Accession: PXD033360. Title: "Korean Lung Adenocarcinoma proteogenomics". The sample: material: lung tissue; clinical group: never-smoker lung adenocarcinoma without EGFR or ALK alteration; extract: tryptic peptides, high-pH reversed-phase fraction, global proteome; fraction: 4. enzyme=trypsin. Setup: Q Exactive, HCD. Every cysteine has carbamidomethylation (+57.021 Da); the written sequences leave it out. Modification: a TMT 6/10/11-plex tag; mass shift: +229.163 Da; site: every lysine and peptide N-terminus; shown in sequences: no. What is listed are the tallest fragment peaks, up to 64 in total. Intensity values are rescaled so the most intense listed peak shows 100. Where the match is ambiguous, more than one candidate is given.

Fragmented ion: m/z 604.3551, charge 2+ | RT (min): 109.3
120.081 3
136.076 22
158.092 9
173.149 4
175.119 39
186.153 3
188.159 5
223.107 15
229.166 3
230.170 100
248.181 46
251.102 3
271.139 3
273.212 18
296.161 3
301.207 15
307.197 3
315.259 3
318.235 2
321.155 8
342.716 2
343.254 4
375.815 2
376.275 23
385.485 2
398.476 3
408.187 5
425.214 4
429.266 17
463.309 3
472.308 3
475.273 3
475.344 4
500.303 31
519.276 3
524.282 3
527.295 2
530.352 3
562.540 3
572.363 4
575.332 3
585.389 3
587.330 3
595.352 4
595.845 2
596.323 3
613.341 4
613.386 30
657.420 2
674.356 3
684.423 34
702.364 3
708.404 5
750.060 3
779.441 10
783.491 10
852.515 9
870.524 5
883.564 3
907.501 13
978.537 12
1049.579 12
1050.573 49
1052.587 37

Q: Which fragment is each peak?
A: 136.08 [imm(Y)]; 158.09 [y1-NH3]; 175.12 [y1]; 223.11 [internal-SY-CO]; 230.17 [intact tag]; 251.10 [internal-SY]; 273.21 [a1]; 301.21 [b1]; 321.16 [y2-NH3]; 408.19 [y3-NH3]; 425.21 [y3]; 429.27 [b2]; 472.31 [a3]; 500.30 [b3]; 524.28 [y4]; 585.39 [a4]; 595.35 [p-H2O(2+)]; 595.85 [p-NH3(2+)]; 613.39 [b4]; 684.42 [b5]; 708.40 [y6]; 779.44 [y7]; 783.49 [b6]; 852.52 [b7-H2O]; 870.52 [b7]; 907.50 [y8]

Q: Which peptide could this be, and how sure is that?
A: AQALAVSYR
Conf.: high